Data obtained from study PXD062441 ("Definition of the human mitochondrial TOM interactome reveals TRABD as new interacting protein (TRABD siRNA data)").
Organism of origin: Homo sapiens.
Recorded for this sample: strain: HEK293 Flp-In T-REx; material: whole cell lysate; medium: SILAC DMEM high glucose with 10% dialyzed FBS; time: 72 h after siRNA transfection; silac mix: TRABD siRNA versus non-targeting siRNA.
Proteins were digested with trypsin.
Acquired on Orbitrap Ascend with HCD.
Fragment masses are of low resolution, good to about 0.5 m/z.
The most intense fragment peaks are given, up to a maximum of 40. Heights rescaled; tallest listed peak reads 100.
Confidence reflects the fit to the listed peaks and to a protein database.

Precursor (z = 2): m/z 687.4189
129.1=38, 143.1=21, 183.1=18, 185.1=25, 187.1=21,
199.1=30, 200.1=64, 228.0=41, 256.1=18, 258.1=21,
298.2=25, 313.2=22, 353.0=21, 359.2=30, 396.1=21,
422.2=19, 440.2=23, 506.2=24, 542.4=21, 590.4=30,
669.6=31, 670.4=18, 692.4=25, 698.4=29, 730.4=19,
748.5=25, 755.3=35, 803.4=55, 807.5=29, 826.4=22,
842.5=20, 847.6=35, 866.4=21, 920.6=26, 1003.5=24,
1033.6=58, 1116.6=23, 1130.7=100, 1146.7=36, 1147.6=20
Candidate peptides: {"NILSVVGTDALK[Label:13C(6)15N(2)]K[Label:13C(6)15N(2)]": "65%", "other": "35%"}
Peak labels: [(200.1, "a2"), (228.0, "b2"), (313.2, "a3"), (590.4, "y5"), (730.4, "y7-H2O"), (748.5, "y7"), (847.6, "y8"), (1033.6, "y10"), (1146.7, "y11"), (1147.6, "y11 isotope")]